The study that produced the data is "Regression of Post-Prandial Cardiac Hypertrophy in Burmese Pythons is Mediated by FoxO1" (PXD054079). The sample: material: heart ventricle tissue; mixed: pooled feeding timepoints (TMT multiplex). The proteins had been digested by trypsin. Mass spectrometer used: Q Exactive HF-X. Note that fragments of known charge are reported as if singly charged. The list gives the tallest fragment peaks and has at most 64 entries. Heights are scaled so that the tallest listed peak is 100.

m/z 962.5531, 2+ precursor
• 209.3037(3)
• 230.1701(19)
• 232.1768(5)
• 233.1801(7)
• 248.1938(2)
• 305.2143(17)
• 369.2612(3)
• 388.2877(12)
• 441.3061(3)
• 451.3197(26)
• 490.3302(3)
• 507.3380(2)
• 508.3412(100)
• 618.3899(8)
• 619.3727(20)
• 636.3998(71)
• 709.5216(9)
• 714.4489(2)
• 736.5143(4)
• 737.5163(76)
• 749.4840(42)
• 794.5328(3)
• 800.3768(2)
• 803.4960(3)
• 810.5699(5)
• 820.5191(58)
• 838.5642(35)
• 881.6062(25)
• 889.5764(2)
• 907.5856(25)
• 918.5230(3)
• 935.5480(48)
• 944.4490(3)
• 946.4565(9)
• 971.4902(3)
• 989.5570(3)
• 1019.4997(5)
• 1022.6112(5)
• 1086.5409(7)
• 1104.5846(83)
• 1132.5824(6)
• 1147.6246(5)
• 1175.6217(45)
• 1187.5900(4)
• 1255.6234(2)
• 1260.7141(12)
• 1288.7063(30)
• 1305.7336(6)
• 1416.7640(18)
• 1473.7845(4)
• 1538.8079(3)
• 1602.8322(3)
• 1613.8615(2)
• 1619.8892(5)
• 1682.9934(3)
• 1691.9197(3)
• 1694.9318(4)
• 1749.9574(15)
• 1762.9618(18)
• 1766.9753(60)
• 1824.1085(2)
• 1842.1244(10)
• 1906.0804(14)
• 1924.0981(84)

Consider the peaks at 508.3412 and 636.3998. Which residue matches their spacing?
A difference of 128.0586 is observed; it matches glutamine (Q), residue mass 128.0586.

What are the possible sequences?
[TMTpro]-K[TMTpro]TC[Trioxidation]DALQGK[TMTpro], probability 90%

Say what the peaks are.
  451.3197 y1
  508.3412 y2
  636.3998 y3
  749.4840 y4
  820.5191 y5
  935.5480 y6
  1086.5409 y7
  1187.5900 y8
  737.5163 b1
  838.5642 b2
  989.5570 b3
  1104.5846 b4
  1175.6217 b5
  1288.7063 b6
  1416.7640 b7
  1473.7845 b8
  490.3302 y2-18
  618.3899 y3-18
  619.3727 y3-17
  803.4960 y5-17
  918.5230 y6-17
  709.5216 a1
  810.5699 a2
  1147.6246 a5
  1260.7141 a6
  1924.0981 precursor
  305.2143 intact tag